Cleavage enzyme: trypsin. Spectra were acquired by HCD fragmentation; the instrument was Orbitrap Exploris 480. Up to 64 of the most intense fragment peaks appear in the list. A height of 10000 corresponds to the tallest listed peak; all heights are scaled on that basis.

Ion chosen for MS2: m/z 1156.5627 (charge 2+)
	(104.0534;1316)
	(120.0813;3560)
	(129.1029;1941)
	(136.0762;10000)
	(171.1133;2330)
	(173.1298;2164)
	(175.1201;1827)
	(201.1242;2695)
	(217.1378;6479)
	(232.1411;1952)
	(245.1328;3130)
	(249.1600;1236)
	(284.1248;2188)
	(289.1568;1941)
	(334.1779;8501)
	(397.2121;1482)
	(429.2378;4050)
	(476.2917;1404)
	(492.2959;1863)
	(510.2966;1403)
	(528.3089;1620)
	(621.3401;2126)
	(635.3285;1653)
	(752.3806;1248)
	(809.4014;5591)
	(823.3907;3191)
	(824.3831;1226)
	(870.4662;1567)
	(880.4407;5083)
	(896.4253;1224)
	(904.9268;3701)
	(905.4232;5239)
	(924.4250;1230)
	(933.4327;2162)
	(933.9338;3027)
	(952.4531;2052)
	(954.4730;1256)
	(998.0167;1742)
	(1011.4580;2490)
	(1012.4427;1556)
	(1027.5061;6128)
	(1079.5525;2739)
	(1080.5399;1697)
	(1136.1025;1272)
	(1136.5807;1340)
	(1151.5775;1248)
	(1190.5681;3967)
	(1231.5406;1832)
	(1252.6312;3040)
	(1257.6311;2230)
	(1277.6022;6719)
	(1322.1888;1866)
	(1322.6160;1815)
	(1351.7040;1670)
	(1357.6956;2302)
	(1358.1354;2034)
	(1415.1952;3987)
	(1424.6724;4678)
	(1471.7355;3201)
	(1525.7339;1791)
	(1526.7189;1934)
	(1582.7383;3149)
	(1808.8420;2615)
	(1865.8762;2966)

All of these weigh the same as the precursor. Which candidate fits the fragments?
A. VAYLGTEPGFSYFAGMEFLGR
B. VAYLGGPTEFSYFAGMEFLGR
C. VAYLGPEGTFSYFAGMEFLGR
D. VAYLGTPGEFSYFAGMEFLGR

C
Matched fragment ions of the b and y series: 17 for A, 17 for B, 19 for C and 17 for D.

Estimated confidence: confident, 99%
Identified fragments: 104.0534 [imm(M)]; 120.0813 [imm(F)]; 136.0762 [imm(Y)]; 171.1133 [b2]; 175.1201 [y1]; 232.1411 [y2]; 284.1248 [internal GPE]; 334.1779 [b3]; 397.2121 [internal LGPE]; 492.2959 [y4]; 621.3401 [y5]; 752.3806 [y6]; 809.4014 [y7]; 880.4407 [y8]; 904.9268 [y16^2]; 905.4232 [y16^2 iso1]; 924.4250 [y17-H2O^2]; 933.4327 [y17^2]; 933.9338 [y17^2 iso1]; 1027.5061 [y9]; 1190.5681 [y10]; 1277.6022 [y11]; 1424.6724 [y12]; 1525.7339 [y13]; 1582.7383 [y14]; 1808.8420 [y16]; 1865.8762 [y17]
Probable second peptide in the scan: SLLDVLDAENELYSSEVQLVTAKANEAGTAYR (3+), giving 201.1242 [b2]; 429.2378 [b4]; 528.3089 [b5]; 952.4531 [y9]; 1252.6312 [y12]; 1351.7040 [y13]